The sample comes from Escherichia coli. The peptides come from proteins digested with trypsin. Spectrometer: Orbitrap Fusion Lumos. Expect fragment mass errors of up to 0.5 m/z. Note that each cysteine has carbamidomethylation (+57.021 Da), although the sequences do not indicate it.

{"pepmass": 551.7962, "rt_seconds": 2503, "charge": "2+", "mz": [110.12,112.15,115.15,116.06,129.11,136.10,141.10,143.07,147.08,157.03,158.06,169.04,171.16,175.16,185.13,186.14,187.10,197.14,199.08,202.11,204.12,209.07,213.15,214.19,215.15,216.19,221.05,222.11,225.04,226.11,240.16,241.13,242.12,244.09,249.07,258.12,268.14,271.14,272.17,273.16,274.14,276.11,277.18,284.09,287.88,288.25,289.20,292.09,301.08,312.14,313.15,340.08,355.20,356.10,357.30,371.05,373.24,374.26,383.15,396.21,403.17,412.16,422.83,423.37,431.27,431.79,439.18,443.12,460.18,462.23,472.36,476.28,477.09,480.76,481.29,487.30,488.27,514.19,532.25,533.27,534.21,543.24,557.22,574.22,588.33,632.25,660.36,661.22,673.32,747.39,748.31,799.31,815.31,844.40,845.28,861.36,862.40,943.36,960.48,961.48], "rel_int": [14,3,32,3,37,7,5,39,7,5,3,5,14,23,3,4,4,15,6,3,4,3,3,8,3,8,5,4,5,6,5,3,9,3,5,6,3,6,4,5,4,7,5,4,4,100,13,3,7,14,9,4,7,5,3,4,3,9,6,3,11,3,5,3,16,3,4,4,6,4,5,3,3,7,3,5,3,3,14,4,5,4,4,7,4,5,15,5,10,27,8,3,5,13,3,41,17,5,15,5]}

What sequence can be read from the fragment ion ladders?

The precursor ion at m/z 551.7962 carries charge 2+, so its neutral mass is 1101.578 Da.

For the y series, read from the C-terminus and start from water plus a proton (19.018):
y1 175.16: +156.14 = R
y2 288.25: +113.09 = L/I
y3 403.17: +114.92 = D
y4 532.25: +129.08 = E
y5 660.36: +128.11 = K/Q
y6 747.39: +87.03 = S
y7 861.36: +113.97 = N
y8 960.48: +99.12 = V
Remaining mass between the last y ion and MH+: 142.11 = a mass that would fit A + A

We read the b series from the N-terminus, starting from a proton (1.007):
b(n) 143.07: +142.06 = a mass that would fit A + A
b(n) 242.12: +99.05 = V
b(n) 443.12: +201.00 = tentatively N + S, order unknown
b(n) 815.31: +372.19 = a mass that would fit W + W
Last b -> MH+ - H2O (whole peptide): 269.26 = tentatively L/I + R, order unknown

Combined: (142.06 Da)VNS(K/Q)EDLR. These steps give only the mass of each gap. I and L are not distinguished.

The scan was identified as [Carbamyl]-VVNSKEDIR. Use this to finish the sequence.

- [Carbamyl]-V: calculated 142.074, observed 142.06
Calculated mass 1101.578 Da; observed 1101.578 Da.

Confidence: 0.85
Labelled peaks:
115.15: a1+
143.07: b1+
175.16: y1+
214.19: a2+
242.12: b2+
271.14: y2-NH3+
288.25: y2+
374.26: y6++
403.17: y3+
431.27: y7++
443.12: b4+
532.25: y4+
533.27: y4+ isotope
660.36: y5+
661.22: y5+ isotope
747.39: y6+
748.31: y6+ isotope
815.31: b7+
844.40: y7-NH3+
845.28: y7-NH3+ isotope
861.36: y7+
862.40: y7+ isotope
960.48: y8+
961.48: y8+ isotope